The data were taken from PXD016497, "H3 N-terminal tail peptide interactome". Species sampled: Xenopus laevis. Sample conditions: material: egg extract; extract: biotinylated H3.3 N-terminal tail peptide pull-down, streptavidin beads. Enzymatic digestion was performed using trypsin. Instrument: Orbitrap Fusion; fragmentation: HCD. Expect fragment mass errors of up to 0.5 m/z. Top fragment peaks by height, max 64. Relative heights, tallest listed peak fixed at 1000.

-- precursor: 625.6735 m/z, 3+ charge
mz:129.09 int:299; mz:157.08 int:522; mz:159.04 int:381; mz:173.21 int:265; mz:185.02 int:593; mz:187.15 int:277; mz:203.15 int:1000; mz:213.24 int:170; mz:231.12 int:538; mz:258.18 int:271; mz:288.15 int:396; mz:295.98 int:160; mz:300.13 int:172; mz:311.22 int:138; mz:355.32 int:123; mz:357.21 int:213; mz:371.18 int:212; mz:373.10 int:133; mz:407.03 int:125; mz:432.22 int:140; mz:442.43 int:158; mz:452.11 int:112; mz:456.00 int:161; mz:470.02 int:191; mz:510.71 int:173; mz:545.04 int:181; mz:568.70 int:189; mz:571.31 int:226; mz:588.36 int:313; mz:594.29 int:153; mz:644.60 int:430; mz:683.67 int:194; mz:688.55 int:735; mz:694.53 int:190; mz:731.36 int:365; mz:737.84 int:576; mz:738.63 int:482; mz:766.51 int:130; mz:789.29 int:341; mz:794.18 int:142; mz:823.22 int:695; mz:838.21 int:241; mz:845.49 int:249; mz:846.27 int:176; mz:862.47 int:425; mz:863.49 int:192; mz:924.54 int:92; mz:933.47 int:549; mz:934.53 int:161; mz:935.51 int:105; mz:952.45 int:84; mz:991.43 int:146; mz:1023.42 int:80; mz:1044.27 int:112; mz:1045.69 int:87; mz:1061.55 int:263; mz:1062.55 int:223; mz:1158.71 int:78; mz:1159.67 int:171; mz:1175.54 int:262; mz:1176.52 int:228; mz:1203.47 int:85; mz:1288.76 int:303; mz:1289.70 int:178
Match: TEGLSVLNQAMSVIKER (prob. 99%)
Modifications: none | Calculated monoisotopic mass: 1873.9931 Da | Precursor mass error: +2.9 ppm | Cleavages seen: 11 of 16 | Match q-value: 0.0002
Assignments:
mz:129.09 int:299 "none"; mz:157.08 int:522 "y1-H2O"; mz:159.04 int:381 "none"; mz:173.21 int:265 "none"; mz:185.02 int:593 "none"; mz:187.15 int:277 "none"; mz:203.15 int:1000 "a2"; mz:213.24 int:170 "none"; mz:231.12 int:538 "b2"; mz:258.18 int:271 "none"; mz:288.15 int:396 "b3"; mz:295.98 int:160 "none"; mz:300.13 int:172 "none"; mz:311.22 int:138 "none"; mz:355.32 int:123 "none"; mz:357.21 int:213 "none"; mz:371.18 int:212 "none"; mz:373.10 int:133 "none"; mz:407.03 int:125 "none"; mz:432.22 int:140 "y3"; mz:442.43 int:158 "none"; mz:452.11 int:112 "none"; mz:456.00 int:161 "none"; mz:470.02 int:191 "none"; mz:510.71 int:173 "none"; mz:545.04 int:181 "none"; mz:568.70 int:189 "none"; mz:571.31 int:226 "none"; mz:588.36 int:313 "y10^2+"; mz:594.29 int:153 "none"; mz:644.60 int:430 "y11^2+ or y5"; mz:683.67 int:194 "none"; mz:688.55 int:735 "none"; mz:694.53 int:190 "y12^2+"; mz:731.36 int:365 "y6"; mz:737.84 int:576 "y13^2+"; mz:738.63 int:482 "none"; mz:766.51 int:130 "none"; mz:789.29 int:341 "none"; mz:794.18 int:142 "none"; mz:823.22 int:695 "y15^2+"; mz:838.21 int:241 "none"; mz:845.49 int:249 "y7-NH3"; mz:846.27 int:176 "none"; mz:862.47 int:425 "y7"; mz:863.49 int:192 "y7 iso1"; mz:924.54 int:92 "none"; mz:933.47 int:549 "y8"; mz:934.53 int:161 "y8 iso1"; mz:935.51 int:105 "none"; mz:952.45 int:84 "none"; mz:991.43 int:146 "none"; mz:1023.42 int:80 "none"; mz:1044.27 int:112 "none"; mz:1045.69 int:87 "none"; mz:1061.55 int:263 "y9"; mz:1062.55 int:223 "y9 iso1"; mz:1158.71 int:78 "y10-NH3"; mz:1159.67 int:171 "none"; mz:1175.54 int:262 "y10"; mz:1176.52 int:228 "y10 iso1"; mz:1203.47 int:85 "none"; mz:1288.76 int:303 "y11"; mz:1289.70 int:178 "y11 iso1"